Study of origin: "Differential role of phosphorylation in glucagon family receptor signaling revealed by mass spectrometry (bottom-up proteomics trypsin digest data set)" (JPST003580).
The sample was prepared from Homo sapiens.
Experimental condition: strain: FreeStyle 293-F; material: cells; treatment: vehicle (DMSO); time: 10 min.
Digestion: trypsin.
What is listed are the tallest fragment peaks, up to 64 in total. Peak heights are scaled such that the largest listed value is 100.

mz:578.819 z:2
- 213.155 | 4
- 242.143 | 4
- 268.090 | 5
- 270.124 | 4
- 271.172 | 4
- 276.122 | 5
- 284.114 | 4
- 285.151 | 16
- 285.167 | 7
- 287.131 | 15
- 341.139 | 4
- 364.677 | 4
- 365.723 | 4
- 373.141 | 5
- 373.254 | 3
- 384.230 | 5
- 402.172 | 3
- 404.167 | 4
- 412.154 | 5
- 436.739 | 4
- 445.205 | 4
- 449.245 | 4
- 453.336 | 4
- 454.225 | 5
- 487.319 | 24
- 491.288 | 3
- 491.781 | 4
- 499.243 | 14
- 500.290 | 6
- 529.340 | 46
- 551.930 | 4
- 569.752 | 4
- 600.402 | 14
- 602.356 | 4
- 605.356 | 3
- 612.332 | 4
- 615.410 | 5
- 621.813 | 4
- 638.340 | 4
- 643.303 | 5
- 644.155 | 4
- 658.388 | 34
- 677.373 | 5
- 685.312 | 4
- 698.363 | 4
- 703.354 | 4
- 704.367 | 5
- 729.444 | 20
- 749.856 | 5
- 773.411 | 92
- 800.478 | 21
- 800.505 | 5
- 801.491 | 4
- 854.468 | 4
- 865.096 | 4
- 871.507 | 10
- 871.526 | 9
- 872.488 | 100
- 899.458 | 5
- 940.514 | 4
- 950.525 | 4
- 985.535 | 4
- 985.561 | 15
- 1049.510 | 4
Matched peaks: y2-NH3 at 271.172, b3 at 285.151, b4 at 384.230, y8^2 at 436.739, b5 at 499.243, y5 at 529.340, y6 at 658.388, b7 at 685.312, y7 at 773.411, y8-H2O at 854.468, y8 at 872.488, y9 at 985.561
Call: (cam)-GGIVDEGALLR
Probability correct: 75%
Measured neutral mass: 1155.623 Da